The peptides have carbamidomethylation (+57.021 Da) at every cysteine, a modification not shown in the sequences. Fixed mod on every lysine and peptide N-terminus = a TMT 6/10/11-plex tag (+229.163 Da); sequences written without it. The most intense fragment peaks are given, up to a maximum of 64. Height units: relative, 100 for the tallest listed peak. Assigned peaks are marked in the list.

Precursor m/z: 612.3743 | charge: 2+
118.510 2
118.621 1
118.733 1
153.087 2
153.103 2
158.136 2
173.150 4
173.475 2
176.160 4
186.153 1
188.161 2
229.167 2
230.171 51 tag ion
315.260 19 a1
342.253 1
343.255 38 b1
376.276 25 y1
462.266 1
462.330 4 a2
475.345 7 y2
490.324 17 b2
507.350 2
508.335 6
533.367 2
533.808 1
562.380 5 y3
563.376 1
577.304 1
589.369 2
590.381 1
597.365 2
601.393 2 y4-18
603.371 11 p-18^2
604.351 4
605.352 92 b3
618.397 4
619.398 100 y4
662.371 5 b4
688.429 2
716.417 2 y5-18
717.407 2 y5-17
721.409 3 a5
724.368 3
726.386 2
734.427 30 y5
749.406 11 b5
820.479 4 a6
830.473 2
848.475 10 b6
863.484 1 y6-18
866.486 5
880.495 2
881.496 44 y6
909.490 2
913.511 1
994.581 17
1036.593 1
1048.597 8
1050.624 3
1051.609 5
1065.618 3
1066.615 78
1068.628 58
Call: LFDGSVK (near certain)
Modified residues: only the fixed ones
Molecular formula: C51[13C]8H96N10[15N]2O15
Monoisotopic mass: 1222.7327 Da
Mass error: +1.1 ppm
Bonds covered: 6 of 6
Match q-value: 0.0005
Source protein: Kazal-like domain-containing protein (CHLRE_14g632450v5, A0A2K3CYT0)
Residues: 747-753
Species: Chlamydomonas reinhardtii
Observed mass: 1222.734 Da

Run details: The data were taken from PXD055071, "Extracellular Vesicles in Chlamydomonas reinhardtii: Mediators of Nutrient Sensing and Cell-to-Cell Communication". Source species: Chlamydomonas reinhardtii. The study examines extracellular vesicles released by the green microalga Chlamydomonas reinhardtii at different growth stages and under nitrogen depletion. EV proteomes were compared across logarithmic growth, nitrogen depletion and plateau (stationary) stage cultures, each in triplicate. Sample conditions: material: extracellular vesicles from culture medium. Proteolytic enzyme: trypsin. MS/MS on Orbitrap Fusion, fragmentation by HCD.